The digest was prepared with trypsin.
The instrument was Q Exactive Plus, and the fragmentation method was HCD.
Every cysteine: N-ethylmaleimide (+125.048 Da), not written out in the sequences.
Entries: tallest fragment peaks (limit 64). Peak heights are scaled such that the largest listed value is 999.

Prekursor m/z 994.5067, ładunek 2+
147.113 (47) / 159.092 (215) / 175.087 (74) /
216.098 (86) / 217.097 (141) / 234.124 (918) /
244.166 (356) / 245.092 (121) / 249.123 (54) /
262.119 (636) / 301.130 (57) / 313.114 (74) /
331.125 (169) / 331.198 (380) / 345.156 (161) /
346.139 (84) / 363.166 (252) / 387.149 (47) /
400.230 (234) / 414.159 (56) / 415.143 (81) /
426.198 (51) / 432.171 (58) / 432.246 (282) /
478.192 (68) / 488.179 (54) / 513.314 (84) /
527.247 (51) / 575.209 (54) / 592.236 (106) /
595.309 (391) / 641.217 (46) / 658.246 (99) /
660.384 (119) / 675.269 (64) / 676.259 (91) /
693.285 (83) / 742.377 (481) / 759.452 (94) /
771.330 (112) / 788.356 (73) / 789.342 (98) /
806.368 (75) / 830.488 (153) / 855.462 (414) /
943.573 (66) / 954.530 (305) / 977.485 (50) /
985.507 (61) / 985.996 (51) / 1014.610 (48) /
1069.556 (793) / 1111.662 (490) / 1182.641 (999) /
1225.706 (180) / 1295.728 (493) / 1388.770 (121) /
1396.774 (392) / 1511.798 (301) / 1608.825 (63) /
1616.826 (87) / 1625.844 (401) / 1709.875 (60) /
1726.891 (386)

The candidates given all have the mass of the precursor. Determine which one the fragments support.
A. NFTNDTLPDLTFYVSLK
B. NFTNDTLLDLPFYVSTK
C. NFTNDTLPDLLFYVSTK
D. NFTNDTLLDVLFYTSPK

D
Matched b and y ions stand at 12 for A, 14 for B, 12 for C and 20 for D.

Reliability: high
Assignments: {"147.113": "y_1", "216.098": "internal-TN", "234.124": "a_2", "244.166": "y_2", "245.092": "b_2-NH3", "249.123": "internal-FT", "262.119": "b_2", "313.114": "internal-TND-H2O", "331.125": "internal-TND", "331.198": "y_3", "345.156": "b_3-H2O", "346.139": "b_3-NH3", "363.166": "b_3", "432.171": "internal-TNDT", "432.246": "y_4", "478.192": "internal-FTND", "575.209": "b_5-NH3", "592.236": "b_5", "595.309": "y_5", "675.269": "b_6-H2O", "676.259": "b_6-NH3", "693.285": "b_6", "742.377": "y_6", "788.356": "b_7-H2O", "789.342": "b_7-NH3", "806.368": "b_7", "855.462": "y_7", "954.530": "y_8", "985.507": "precursor-H2O^2", "985.996": "precursor-NH3^2", "1069.556": "y_9", "1182.641": "y_10", "1295.728": "y_11", "1396.774": "y_12", "1511.798": "y_13", "1608.825": "y_14-NH3", "1625.844": "y_14", "1709.875": "y_15-NH3", "1726.891": "y_15"}